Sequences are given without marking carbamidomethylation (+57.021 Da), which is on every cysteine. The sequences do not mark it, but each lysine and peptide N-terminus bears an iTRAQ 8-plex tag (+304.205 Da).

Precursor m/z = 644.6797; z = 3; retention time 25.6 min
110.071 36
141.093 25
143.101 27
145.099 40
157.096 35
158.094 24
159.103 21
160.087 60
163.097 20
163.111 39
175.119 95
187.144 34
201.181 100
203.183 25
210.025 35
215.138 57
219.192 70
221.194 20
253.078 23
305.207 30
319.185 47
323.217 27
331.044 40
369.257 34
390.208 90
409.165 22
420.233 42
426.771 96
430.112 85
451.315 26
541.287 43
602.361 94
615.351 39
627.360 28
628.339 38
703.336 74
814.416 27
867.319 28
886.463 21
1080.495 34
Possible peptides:
1) KDTFEPTDASGR	99%
Modifications: only the fixed ones | Chemical formula: C69[13C]14H134N22[15N]2O28 | Monoisotopic mass: 1931.0210 Da | Mass error: -1.9 ppm | Matched intensity: 31% | Backbone bonds with an ion: 6 of 11 | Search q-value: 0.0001 | Protein match: Smoothelin domain-containing protein (C7M84_000069, A0A3R7PSG3) | Taxon: Penaeus vannamei | Stretches of unproven order: T3-E5, P6-D8, S10-G11
Fragment ions: 158.094 (y1-NH3) | 160.087 (y3^2) | 175.119 (y1) | 369.257 (b1^2) | 390.208 (y4) | 426.771 (b2^2) | 615.351 (b5^2) | 703.336 (y7) | 1080.495 (y10)

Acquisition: Taxon: Penaeus vannamei. Digested with trypsin. Data acquired on Q Exactive HF.